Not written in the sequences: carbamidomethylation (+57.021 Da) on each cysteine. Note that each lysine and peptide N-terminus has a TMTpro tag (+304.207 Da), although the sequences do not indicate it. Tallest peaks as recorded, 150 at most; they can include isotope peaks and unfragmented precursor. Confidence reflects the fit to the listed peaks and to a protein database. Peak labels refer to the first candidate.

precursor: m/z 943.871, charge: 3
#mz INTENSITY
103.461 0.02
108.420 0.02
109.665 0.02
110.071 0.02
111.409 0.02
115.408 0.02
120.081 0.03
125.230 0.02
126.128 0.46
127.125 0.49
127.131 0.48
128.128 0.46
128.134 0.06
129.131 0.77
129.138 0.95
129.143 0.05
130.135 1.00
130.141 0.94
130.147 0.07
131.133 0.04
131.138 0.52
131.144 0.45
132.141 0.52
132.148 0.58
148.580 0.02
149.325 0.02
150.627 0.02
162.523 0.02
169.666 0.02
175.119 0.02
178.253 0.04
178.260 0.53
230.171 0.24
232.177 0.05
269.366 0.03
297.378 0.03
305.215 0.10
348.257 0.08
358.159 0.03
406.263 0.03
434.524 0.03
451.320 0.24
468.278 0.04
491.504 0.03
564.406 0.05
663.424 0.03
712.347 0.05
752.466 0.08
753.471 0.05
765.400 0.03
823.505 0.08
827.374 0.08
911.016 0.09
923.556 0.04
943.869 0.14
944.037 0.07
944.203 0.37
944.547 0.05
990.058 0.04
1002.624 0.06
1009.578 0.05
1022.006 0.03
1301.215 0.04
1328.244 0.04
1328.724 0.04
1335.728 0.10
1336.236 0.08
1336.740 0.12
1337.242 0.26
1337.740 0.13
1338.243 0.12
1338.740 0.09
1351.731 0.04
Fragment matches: reporter ion (126.128) | reporter ion (127.125) | reporter ion (127.131) | reporter ion (128.128) | reporter ion (128.134) | reporter ion (129.131) | reporter ion (129.138) | reporter ion (129.143) | reporter ion (130.135) | reporter ion (130.141) | reporter ion (130.147) | reporter ion (131.133) | reporter ion (131.138) | reporter ion (131.144) | reporter ion (132.141) | reporter ion (132.148) | intact tag (305.215) | y1 (451.320) | b1 (468.278) | y2 (564.406) | b3 (712.347) | y4 (752.466) | y4 13C (753.471) | y5 (823.505) | b4 (827.374) | b7²⁺ (911.016) | parent³⁺ (943.869) | parent³⁺ 13C (944.203) | y6 (1009.578)
Likeliest peptide: YEDDKKEWAGMLK
Est. probability: 99%
Mods: only the fixed ones
Matched intensity: 77%
Bond coverage: 8 of 12
From protein: Kelch-like protein 41 (Klhl41, A2AUC9)
Order not fixed by the main ion series: E2-D3, K5-E7, G10-M11

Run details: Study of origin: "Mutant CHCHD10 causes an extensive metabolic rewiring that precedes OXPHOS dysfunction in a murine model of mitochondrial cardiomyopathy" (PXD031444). Sample: Mus musculus. The peptides come from proteins digested with trypsin. Instrument and fragmentation method: Orbitrap Fusion Lumos, HCD.